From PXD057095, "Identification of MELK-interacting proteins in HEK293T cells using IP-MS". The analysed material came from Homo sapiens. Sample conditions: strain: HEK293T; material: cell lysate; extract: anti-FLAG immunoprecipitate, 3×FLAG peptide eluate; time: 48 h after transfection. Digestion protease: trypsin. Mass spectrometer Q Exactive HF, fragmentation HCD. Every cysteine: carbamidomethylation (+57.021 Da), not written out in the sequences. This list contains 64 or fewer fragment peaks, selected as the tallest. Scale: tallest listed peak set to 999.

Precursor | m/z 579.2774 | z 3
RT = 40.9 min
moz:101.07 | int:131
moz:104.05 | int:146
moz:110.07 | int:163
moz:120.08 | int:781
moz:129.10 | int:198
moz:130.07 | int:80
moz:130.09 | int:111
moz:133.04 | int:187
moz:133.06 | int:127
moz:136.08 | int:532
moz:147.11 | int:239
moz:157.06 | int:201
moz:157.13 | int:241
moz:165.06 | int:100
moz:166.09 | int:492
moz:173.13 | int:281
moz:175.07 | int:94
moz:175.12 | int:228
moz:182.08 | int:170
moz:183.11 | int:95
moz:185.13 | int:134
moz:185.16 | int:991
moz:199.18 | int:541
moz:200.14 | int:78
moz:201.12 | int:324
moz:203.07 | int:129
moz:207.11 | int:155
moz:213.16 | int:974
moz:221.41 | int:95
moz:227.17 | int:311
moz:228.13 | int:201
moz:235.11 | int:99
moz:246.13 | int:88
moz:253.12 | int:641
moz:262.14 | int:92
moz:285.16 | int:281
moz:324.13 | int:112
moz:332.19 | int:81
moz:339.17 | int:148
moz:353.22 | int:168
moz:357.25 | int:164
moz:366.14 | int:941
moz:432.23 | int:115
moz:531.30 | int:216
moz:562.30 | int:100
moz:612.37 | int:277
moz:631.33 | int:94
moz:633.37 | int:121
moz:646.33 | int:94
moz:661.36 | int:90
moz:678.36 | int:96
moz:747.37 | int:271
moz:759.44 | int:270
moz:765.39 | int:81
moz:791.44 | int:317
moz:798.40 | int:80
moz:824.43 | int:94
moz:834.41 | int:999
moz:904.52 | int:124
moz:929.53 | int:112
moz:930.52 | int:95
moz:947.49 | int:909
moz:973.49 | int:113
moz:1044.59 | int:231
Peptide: SDCLGEHLYVMVNAK [90%]
Chemical formula: C74H118N20O24S2
Calculated mass: 1734.8069 Da
Matched intensity: 16%
Bond coverage: 5 of 14
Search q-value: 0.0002
Source protein: Methylosome subunit pICln (CLNS1A, P54105)
Protein positions: 71-85
Protein's organism: Homo sapiens
Stretches of unproven order: S1-D2, C3-L8, Y9-V10, M11-V12, N13-A14
Annotated peaks: {"imm. M": 104.05, "imm. H": 110.07, "y1-H2O": 129.10, "y1-NH3": 130.09, "imm. C(cam)": 133.04, "imm. Y": 136.08, "y1": 147.11, "a2": 175.07, "y2-H2O": 200.14, "y2-NH3": 201.12, "b2": 203.07, "y3": 332.19, "y5": 562.30, "y12-H2O 2+": 678.36, "y7": 824.43}